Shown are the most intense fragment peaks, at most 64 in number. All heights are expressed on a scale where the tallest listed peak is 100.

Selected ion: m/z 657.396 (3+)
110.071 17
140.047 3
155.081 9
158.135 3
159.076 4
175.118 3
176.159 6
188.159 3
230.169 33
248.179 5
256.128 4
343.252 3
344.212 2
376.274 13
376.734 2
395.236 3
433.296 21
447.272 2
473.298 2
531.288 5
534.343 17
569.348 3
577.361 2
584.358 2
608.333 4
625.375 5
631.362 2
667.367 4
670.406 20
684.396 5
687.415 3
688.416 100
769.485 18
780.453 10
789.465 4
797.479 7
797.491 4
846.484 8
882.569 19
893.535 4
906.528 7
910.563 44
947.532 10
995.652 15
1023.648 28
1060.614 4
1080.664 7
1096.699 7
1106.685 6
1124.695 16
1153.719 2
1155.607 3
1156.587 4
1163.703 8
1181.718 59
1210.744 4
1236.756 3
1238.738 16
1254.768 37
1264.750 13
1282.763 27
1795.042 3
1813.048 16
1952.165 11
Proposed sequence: [TMT6plex]-SRPNILITGTPGTGK[TMT6plex] 0.99
Mods: a TMT 6/10/11-plex tag on the N-terminus and a TMT 6/10/11-plex tag on K15
Monoisotopic mass: 1969.1726 Da
Explained intensity: 79%
From protein: Adenylate kinase isoenzyme 6 homolog (NEMVEDRAFT_v1g217819, A7SUU4)
Taxon: Nematostella vectensis
Measured neutral mass: 1969.166 Da
Fragment annotation: 376.274 is y1 | 433.296 is y2 | 534.343 is y3 | 688.416 is y5 | 789.465 is y6 | 395.236 is y6²⁺ | 846.484 is y7 | 947.532 is y8 | 1060.614 is y9 | 473.298 is b2 | 684.396 is b4 | 797.479 is b5 | 910.563 is b6 | 1023.648 is b7 | 1124.695 is b8 | 1181.718 is b9 | 1282.763 is b10 | 670.406 is y5-H2O | 667.367 is b4-NH3 | 780.453 is b5-NH3 | 893.535 is b6-NH3 | 447.272 is b6-NH3²⁺ | 1106.685 is b8-H2O | 1163.703 is b9-H2O | 1264.750 is b10-H2O | 769.485 is a5 | 882.569 is a6 | 995.652 is a7 | 1096.699 is a8 | 1153.719 is a9 | 1254.768 is a10 | 155.081 is int PG | 159.076 is int TG | 256.128 is int GTP | 230.169 is cleaved tag

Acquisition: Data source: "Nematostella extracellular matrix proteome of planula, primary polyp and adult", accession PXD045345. Source species: Nematostella vectensis. Digest: trypsin. Instrument used: Q Exactive.